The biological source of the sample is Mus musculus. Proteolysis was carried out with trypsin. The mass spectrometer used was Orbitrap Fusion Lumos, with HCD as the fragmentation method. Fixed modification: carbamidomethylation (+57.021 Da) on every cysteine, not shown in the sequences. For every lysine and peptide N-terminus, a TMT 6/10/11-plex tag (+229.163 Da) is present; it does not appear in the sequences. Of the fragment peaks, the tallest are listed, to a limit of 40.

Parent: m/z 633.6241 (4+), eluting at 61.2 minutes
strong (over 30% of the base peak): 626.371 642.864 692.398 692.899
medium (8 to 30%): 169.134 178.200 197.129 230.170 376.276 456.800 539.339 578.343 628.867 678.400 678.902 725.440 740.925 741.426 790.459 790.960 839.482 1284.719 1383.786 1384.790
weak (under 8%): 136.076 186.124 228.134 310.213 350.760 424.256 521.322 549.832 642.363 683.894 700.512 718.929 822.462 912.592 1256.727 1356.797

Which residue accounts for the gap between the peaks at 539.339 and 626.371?
Gap of 87.032 observed, consistent with residue mass 87.032 for serine (S).

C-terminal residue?
The residue is lysine (K).

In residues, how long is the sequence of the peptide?
It has 17 residues.

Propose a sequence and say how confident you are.
LKPDEGGEVPVLNVSYK [very strong, 99%]

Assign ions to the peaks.
| m/z | ion |
|---|---|
| 642.864 | b8(2+) |
| 692.899 | b9(2+)+i |
| 692.398 | b9(2+) |
| 626.371 | y3 |
| 539.339 | y2 |
| 790.960 | b11(2+)+i |
| 376.276 | y1 |
| 790.459 | b11(2+) |
| 456.800 | b4(2+) |
| 741.426 | b10(2+)+i |
| 230.170 | intact tag |
| 169.134 | internal VP-28 |
| 1284.719 | b8 |
| 740.925 | b10(2+) |
| 1384.790 | b9+i |
| 578.343 | b7(2+) |
| 1383.786 | b9 |
| 839.482 | y5 |
| 725.440 | y4 |
| 197.129 | internal VP |
| 700.512 | b2 |
| 228.134 | internal LN |
| 424.256 | internal PVLN |
| 549.832 | b6(2+) |
| 350.760 | b2(2+) |
| 521.322 | b5(2+) |
| 310.213 | internal PVL |
| 136.076 | imm(Y) |
| 912.592 | b4 |
| 822.462 | y5-17 |
| 1256.727 | a8 |